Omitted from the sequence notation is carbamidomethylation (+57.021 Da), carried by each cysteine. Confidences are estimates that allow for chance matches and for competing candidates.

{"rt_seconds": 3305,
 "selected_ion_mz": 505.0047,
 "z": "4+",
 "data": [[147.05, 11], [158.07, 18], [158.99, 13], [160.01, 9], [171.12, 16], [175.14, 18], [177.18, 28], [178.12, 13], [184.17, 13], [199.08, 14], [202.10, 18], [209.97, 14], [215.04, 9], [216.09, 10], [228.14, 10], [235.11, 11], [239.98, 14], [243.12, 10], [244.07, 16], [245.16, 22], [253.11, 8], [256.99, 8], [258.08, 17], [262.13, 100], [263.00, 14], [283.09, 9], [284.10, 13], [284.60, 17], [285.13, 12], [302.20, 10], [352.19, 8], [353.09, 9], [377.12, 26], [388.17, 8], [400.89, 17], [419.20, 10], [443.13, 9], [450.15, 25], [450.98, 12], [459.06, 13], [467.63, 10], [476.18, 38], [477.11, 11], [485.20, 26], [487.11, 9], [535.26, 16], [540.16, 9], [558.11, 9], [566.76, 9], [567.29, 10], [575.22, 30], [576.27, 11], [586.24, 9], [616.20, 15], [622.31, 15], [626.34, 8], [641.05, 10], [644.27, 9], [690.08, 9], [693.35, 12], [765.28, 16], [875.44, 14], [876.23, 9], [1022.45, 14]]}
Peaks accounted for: 175.14: y(1), 262.13: y(2), 377.12: y(3), 476.18: y(4), 575.22: y(5), 443.13: y(7)^2, 258.08: b(2), 566.76: b(10)^2, 158.07: y(1)-NH3, 244.07: y(2)-H2O, 535.26: a(5), 477.11: y(4) 13C, 576.27: y(5) 13C
Top hit: KEPAHHDFLGFYVVDSR - 90%
Modified residues: none
Formula: C93H133N25O26
Calculated monoisotopic mass: 2015.9854 Da
Bonds covered: 7 of 16
Measured neutral mass: 2015.990 Da

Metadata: Peptides were produced with trypsin as the protease. Fragmentation was carried out by HCD. The fragment scans are low resolution (about ±0.5 m/z).